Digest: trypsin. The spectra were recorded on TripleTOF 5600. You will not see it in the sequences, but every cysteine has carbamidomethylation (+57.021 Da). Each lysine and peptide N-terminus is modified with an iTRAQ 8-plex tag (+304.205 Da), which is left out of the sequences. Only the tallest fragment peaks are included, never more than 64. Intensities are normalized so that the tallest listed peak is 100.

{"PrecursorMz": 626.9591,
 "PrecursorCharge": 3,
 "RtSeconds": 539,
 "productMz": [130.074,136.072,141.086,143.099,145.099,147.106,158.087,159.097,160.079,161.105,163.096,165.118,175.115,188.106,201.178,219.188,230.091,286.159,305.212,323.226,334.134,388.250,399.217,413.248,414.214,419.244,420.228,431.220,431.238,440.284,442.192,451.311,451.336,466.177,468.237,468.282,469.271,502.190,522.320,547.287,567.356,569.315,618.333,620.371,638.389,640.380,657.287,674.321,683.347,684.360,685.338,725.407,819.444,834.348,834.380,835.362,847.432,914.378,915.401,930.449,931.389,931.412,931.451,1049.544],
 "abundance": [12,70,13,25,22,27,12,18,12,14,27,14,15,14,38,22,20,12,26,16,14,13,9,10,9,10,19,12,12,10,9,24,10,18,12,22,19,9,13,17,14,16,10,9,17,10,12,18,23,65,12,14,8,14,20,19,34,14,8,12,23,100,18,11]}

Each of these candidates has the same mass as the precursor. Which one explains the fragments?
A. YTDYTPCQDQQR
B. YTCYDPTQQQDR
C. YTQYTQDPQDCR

Answer: A

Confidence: 99%
Interpreted peaks:
431.238,y3
674.321,y5
834.348,y6
931.412,y7
468.282,b1
569.315,b2
684.360,b3
414.214,y3-17
657.287,y5-17
914.378,y7-17
930.449,b5-18
440.284,a1
305.212,tag ion